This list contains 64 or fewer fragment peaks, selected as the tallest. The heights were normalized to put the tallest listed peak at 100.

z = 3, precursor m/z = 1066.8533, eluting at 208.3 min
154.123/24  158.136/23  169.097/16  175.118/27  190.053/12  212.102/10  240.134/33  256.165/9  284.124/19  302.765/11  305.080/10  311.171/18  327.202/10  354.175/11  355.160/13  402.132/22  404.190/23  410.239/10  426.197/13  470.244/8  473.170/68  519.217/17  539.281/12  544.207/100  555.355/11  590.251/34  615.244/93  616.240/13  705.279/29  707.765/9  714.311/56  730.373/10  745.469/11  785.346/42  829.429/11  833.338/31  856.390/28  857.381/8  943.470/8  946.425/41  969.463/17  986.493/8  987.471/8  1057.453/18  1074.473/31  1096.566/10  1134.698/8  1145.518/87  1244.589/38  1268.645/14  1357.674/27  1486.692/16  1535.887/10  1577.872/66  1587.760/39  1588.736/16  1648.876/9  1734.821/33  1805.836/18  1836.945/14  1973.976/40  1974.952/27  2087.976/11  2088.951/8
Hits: {"(+42.01)-M(+15.99)DPAAAVAAIAANPAAFTELVAQLQDADNDR": 0.99}
Chemical formula: C136H216N38O49S | Precursor error: +2.6 ppm | Backbone bonds with an ion: 27 of 30 | From protein: TOG domain-containing protein (CHLRE_14g633750v5, A0A2K3CZ10) | Residues: 1-31 | Organism: Chlamydomonas reinhardtii | Precursor neutral mass: 3197.538 Da
Annotation:
- 169.097: internal PA
- 175.118: y1
- 190.053: b1
- 212.102: internal NP
- 240.134: internal PAA
- 256.165: internal AAI
- 284.124: internal DPA
- 305.080: b2
- 311.171: internal PAAA
- 327.202: internal AAIA
- 354.175: internal AANP
- 355.160: internal DPAA
- 402.132: b3
- 404.190: y3
- 410.239: internal PAAAV
- 473.170: b4
- 519.217: y4
- 544.207: b5
- 590.251: y5
- 615.244: b6
- 705.279: y6
- 714.311: b7
- 785.346: b8
- 833.338: y7
- 856.390: b9
- 946.425: y8
- 969.463: b10
- 987.471: y18++
- 1057.453: y9-NH3
- 1074.473: y9
- 1145.518: y10
- 1244.589: y11
- 1357.674: y12
- 1486.692: y13
- 1587.760: y14
- 1734.821: y15
- 1805.836: y16
- 1973.976: y18
- 2087.976: y19

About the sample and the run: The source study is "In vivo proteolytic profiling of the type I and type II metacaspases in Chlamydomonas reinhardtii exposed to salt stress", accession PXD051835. The biological source of the sample is Chlamydomonas reinhardtii. Cell lysis, protein N-termini and lysines butyrylated with light (wild type) or heavy 13C4 (mutant) NHS-butyrate, 1:1 mixing, ArgC-like trypsin digestion, SCX N-terminal peptide enrichment, methionine oxidation; nanoLC C18, Q Exactive HF DDA top-8. Sample conditions: material: cells; extract: N-terminal peptides enriched by strong cation exchange; mix: wild type (light label) and metacaspase mutant (heavy label). Peptides were produced with trypsin as the protease. The peptide ions were fragmented by HCD; the mass spectrometer was Q Exactive HF.